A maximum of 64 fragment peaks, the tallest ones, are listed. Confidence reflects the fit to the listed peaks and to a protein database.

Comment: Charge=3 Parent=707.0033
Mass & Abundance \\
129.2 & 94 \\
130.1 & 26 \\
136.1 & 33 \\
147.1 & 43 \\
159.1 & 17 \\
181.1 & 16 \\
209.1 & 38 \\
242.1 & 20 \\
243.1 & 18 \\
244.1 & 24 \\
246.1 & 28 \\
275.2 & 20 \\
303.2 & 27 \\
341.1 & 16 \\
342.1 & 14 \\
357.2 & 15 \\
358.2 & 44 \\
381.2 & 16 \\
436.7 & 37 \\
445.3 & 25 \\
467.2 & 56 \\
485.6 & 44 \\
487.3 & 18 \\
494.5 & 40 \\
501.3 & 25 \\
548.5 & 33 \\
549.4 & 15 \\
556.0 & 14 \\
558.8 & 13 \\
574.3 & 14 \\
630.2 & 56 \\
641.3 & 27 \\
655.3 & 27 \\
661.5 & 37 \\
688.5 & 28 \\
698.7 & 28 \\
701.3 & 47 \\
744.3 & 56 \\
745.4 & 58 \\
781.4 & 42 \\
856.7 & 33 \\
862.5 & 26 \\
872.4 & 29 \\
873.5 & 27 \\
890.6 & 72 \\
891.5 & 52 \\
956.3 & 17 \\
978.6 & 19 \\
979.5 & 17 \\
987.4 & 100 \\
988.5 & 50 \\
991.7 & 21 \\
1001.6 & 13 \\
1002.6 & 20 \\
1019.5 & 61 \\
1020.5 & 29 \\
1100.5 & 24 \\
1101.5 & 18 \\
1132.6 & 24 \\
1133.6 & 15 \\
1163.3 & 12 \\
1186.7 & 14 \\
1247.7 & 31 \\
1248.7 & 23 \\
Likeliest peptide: HAEEYNQDLENDLSSKVK (high)
PTMs: none; Chemical formula: C89H139N25O35; Theoretical neutral mass: 2117.9865 Da; Share of listed intensity explained: 65%; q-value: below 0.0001; Protein: Centromere-associated protein E (Cenpe, Q6RT24); Location: 568-585; Species: Mus musculus; Precursor neutral mass: 2117.988 Da
Ions assigned: b(8) = 987.4 | y(1)-H2O = 129.2 | y(8) = 890.6 | y(9) = 1019.5 | y(13) 2+ = 745.4 | b(5) = 630.2 | b(6) = 744.3 | b(4) = 467.2 | b(8) iso1 = 988.5 | prec-H2O 3+ = 701.3 | y(1) = 147.1 | b(8) 2+ = 494.5 | b(2) = 209.1 | b(7) 2+ = 436.7 | y(6) = 661.5 | immonium Y = 136.1 | y(5) = 548.5 | y(11) = 1247.7 | b(7) = 872.4 | y(9) iso1 = 1020.5 | y(12) 2+ = 688.5 | y(2) = 246.1 | y(9)-H2O 2+ = 501.3 | y(10) = 1132.6 | b(9) = 1100.5 | y(11) iso1 = 1248.7 | y(17) 2+ = 991.7 | y(9)-NH3 = 1002.6 | b(9) iso1 = 1101.5 | y(16) 2+ = 956.3 | a(2) = 181.1 | y(3)-NH3 = 357.2 | y(10) iso1 = 1133.6 | y(5) iso1 = 549.4

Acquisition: The origin of the sample is Mus musculus. Sample conditions: strain: TX1072 female embryonic stem cell line or derived clone; material: embryonic stem cell nuclear extract; extract: anti-FLAG immunoprecipitation, on-bead digest. Protease used: trypsin. Instrument: Orbitrap Fusion, HCD. MS2 resolution: low (0.5 m/z tolerance).